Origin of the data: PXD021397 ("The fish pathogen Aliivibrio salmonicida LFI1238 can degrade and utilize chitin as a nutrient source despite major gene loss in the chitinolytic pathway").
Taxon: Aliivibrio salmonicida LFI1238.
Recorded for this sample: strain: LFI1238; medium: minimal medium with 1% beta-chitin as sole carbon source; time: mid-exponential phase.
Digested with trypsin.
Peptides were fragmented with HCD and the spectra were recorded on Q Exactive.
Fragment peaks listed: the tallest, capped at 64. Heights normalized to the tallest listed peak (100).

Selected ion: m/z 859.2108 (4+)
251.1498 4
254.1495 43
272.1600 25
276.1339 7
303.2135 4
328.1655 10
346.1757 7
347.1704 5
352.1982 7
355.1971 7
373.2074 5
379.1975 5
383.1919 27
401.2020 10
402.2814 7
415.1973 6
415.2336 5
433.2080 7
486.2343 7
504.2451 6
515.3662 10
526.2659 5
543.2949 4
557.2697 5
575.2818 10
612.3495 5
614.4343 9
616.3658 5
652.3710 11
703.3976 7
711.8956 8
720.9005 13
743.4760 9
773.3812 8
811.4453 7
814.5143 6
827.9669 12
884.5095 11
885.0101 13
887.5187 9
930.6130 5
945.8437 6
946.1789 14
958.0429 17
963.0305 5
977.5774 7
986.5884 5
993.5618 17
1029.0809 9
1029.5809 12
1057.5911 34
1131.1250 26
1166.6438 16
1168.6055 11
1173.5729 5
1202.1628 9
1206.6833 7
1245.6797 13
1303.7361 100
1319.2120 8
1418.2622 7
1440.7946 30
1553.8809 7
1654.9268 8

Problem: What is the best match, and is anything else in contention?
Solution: GITEPTPTFSAAFGAAFLTLHPTQYAEVLVKR
Probability correct: 99%

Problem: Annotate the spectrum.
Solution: internal-LH at 251.1498, b3-H2O at 254.1495, b3 at 272.1600, internal-AFG at 276.1339, y2 at 303.2135, internal-PTF-H2O at 328.1655, internal-PTF at 346.1757, internal-AAFG at 347.1704, internal-TLH at 352.1982, a4 at 373.2074, b4-H2O at 383.1919, b4 at 401.2020, y3 at 402.2814, internal-PTFS at 433.2080, internal-PTFSA at 504.2451, y4 at 515.3662, internal-PTFSAA at 575.2818, y5 at 614.4343, y11^2 at 652.3710, y12-H2O^2 at 711.8956, y12^2 at 720.9005, y6 at 743.4760, y7 at 814.5143, y14^2 at 827.9669, y15^2 at 884.5095, y15^2+i at 885.0101, y26^3 at 945.8437, y26^3+i at 946.1789, y16^2 at 958.0429, y8 at 977.5774, y17^2 at 993.5618, y18^2 at 1029.0809, y18^2+i at 1029.5809, y19^2 at 1057.5911, y20^2 at 1131.1250, y21^2 at 1166.6438, b12 at 1173.5729, y22^2 at 1202.1628, y10 at 1206.6833, y23^2 at 1245.6797, y11 at 1303.7361, y24^2 at 1319.2120, y26^2 at 1418.2622, y12 at 1440.7946, y13 at 1553.8809, y14 at 1654.9268

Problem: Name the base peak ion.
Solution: The ion at m/z 1303.7361 is y11, corresponding to the last 11 residues (PTQYAEVLVKR), charge 1+.

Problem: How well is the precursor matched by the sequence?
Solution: Computed m/z 859.2093, giving +1.7 ppm error.

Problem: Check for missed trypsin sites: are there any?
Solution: The chain stayed uncut after K31, which makes 1.